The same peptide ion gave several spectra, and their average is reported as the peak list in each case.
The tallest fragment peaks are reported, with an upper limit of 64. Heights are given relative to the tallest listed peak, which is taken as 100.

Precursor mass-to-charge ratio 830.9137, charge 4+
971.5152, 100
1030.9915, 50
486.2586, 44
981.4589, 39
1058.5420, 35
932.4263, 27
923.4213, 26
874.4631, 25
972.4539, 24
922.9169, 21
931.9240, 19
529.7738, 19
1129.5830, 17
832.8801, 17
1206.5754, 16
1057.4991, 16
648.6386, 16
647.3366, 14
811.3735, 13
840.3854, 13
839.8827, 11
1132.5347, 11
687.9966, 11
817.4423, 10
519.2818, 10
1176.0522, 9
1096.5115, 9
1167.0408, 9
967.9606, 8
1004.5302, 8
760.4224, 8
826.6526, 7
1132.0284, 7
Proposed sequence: HIESLNSIDNFHDVGPSVVMASPGGLQSGLSR
ID confidence: 90%
Lower-ranked matches: none close
Modified residues: none | Calculated mass: 3319.6255 Da | Intensity explained: 85% | Bond coverage: 13 of 31 | Stretches of unproven order: H1-V14, P16-S17, S28-R32
Annotation: 486.2586 [y10^2+] | 519.2818 [y5] | 529.7738 [y11^2+] | 647.3366 [y6] | 760.4224 [y7] | 811.3735 [b14^2+] | 817.4423 [y8] | 826.6526 [precursor-NH3^4+] | 839.8827 [b15^2+] | 840.3854 [b15^2+ 13C] | 874.4631 [y9] | 922.9169 [b17-H2O^2+] | 923.4213 [b17-H2O^2+ 13C] | 931.9240 [b17^2+] | 932.4263 [b17^2+ 13C] | 971.5152 [y10] | 972.4539 [b18-H2O^2+] | 981.4589 [b18^2+] | 1030.9915 [b19^2+] | 1058.5420 [y11] | 1096.5115 [b20^2+] | 1129.5830 [y12] | 1132.0284 [b21^2+] | 1132.5347 [b21^2+ 13C] | 1167.0408 [b22-NH3^2+]

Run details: The sample is from Zea mays. The method of fragmentation was CID.